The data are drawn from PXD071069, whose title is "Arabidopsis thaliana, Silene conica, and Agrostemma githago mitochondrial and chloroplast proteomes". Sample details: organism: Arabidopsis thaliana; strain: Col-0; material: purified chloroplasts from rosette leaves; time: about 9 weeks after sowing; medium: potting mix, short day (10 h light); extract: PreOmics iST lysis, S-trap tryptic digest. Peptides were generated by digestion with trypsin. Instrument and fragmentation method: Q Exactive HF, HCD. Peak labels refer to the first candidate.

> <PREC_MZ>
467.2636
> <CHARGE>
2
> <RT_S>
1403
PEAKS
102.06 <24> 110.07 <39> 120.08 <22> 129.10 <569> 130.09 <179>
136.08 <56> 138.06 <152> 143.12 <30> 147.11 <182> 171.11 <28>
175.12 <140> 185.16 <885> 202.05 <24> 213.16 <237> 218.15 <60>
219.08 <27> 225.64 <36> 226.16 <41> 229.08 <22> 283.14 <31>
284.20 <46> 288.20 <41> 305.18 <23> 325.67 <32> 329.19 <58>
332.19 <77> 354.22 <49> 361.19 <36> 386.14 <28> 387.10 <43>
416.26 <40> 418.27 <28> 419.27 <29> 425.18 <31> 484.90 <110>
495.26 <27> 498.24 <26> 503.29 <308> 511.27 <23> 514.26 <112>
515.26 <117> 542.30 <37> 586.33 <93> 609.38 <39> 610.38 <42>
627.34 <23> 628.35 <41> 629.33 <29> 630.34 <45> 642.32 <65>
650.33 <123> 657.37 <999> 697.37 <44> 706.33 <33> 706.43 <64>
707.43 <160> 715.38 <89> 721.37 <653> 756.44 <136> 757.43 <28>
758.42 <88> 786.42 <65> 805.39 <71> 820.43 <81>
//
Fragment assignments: 175.12 y1, 185.16 a2, 213.16 b2, 284.20 b3, 288.20 y2, 325.67 y5++, 329.19 y6-CH4SO++, 361.19 y6++, 416.26 y3, 503.29 y4, 586.33 y5-CH4SO, 650.33 y5, 657.37 y6-CH4SO, 721.37 y6, 756.44 y7-CH4SO, 820.43 y7
Match: LVAM[Oxidation]SQLR
Match probability: 99%
PTMs: oxidation on M4
Formula: C39H72N12O12S